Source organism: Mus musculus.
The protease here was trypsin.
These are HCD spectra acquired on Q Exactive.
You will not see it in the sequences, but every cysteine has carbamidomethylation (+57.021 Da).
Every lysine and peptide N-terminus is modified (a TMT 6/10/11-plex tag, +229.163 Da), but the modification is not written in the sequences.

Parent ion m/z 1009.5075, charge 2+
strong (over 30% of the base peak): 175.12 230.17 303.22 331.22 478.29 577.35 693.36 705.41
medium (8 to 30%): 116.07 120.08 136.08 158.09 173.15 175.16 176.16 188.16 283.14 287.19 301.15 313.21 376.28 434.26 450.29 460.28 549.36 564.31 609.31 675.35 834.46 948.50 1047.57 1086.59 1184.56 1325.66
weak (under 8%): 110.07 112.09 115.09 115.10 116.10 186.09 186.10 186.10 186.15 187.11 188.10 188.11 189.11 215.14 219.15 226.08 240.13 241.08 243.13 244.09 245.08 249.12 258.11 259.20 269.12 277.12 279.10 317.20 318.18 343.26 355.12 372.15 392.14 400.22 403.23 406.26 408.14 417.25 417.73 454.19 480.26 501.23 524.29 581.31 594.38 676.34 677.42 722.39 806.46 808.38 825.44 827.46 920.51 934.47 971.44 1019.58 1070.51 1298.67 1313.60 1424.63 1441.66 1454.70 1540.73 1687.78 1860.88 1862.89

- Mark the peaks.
  175.12	y1
318.18	y2
417.25	y3
564.31	y4
693.36	y5
808.38	y6
971.44	y7
1070.51	y8
1184.56	y9
1313.60	y10
1441.66	y11
1540.73	y12
1687.78	y13
331.22	b1
478.29	b2
577.35	b3
705.41	b4
834.46	b5
948.50	b6
1047.57	b7
1325.66	b9
1454.70	b10
158.09	y1-NH3
301.15	y2-NH3
400.22	y3-NH3
675.35	y5-H2O
1424.63	y11-NH3
460.28	b2-H2O
303.22	a1
450.29	a2
549.36	a3
677.42	a4
806.46	a5
920.51	a6
215.14	int. VE[Methyl]-CO
226.08	int. EN-H2O
243.13	int. VE[Methyl]
244.09	int. EN
245.08	int. DE
249.12	int. EF-CO
258.11	int. QE
277.12	int. EF
279.10	int. YD
372.15	int. QEN
392.14	int. DEF
408.14	int. YDE
112.09	imm R-NH3
120.08	imm F
136.08	imm Y
230.17	tag ion

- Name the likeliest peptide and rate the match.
  TFVQENVYDEFVE[Methyl]R - 90%

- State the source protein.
  Aldehyde dehydrogenase, mitochondrial (Aldh2, P47738), residues 327 to 340.

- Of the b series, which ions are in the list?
  b1, b2, b3, b4, b5, b6, b7, b9 and b10.

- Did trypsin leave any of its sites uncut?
  None.